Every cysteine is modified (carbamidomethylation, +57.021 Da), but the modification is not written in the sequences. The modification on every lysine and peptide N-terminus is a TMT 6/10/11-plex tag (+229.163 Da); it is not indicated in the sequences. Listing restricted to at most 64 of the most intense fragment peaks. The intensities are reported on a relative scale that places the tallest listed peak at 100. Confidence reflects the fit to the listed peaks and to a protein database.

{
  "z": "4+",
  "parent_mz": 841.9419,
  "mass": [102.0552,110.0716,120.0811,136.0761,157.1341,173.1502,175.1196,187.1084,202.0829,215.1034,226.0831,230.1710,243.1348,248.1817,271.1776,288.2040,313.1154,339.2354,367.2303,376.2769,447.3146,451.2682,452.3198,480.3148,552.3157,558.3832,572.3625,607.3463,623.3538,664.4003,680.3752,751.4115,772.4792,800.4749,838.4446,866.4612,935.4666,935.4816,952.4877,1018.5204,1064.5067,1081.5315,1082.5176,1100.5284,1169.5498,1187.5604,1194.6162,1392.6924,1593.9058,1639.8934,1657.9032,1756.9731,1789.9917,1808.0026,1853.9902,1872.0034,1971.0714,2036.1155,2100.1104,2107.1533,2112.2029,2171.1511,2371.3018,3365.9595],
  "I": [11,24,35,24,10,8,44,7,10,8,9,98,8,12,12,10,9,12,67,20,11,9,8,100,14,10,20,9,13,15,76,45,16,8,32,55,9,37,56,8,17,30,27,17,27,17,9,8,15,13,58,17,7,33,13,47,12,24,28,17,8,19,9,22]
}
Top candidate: HLPSSDSM[Oxidation]SLKVDVEALENSAGATYIR
Conf.: very strong
Runners-up: n/a
Monoisotopic mass: 3363.7386 Da
Intensity explained: 86%
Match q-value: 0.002
From protein: Signal recognition particle subunit SRP72 (SRP72, O76094)
Observed mass: 3363.738 Da
Residues whose order the peaks leave open: P3-S4, S5-D6, S7-M8, L10-K11
Marked peaks:
y(1) 175.1196
y(2) 288.2040
y(3) 451.2682
y(4) 552.3157
y(5) 623.3538
y(6) 680.3752
y(7) 751.4115
y(8) 838.4446
y(9) 952.4877
y(10) 1081.5315
y(11) 1194.6162
b(1) 367.2303
b(2) 480.3148
b(4) 664.4003
b(6) 866.4612
b(8) 1100.5284
b(9) 1187.5604
b(11) 1657.9032
b(12) 1756.9731
b(13) 1872.0034
b(14) 1971.0714
b(15) 2100.1104
b(16) 2171.1511
y(2)-NH3 271.1776
y(9)-NH3 935.4666
y(10)-NH3 1064.5067
b(7)-H2O 935.4816
b(8)-H2O 1082.5176
b(9)-H2O 1169.5498
b(11)-CH4SO 1593.9058
b(11)-H2O 1639.8934
b(13)-CH4SO 1808.0026
b(13)-H2O 1853.9902
b(15)-CH4SO 2036.1155
b(16)-CH4SO 2107.1533
a(1) 339.2354
a(2) 452.3198
VD-CO internal 187.1084
NS internal 202.0829
VD internal 215.1034
LE internal 243.1348
SLK internal 558.3832
KVD internal 572.3625
immonium E 102.0552
immonium H 110.0716
immonium Y 136.0761
cleaved tag 230.1710

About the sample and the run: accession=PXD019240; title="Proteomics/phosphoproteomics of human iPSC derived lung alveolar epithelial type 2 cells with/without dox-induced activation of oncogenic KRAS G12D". The material is from Homo sapiens. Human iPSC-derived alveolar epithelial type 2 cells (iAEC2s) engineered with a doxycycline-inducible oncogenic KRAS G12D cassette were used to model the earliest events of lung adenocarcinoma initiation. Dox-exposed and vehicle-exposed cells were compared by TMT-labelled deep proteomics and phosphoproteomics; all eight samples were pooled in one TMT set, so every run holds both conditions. Experimental condition: strain: iPSC line with NKX2-1 GFP and SFTPC tdTomato reporters; material: iPSC-derived alveolar epithelial type 2 cells; genotype: doxycycline-inducible KRAS G12D in AAVS1; extract: whole proteome; tmt mix: doxycycline vs vehicle. Proteins were subjected to digestion with trypsin. Acquired on Q Exactive HF-X. Peaks come from MaxQuant's processed lists, in which most multiply charged fragments are given as 1+.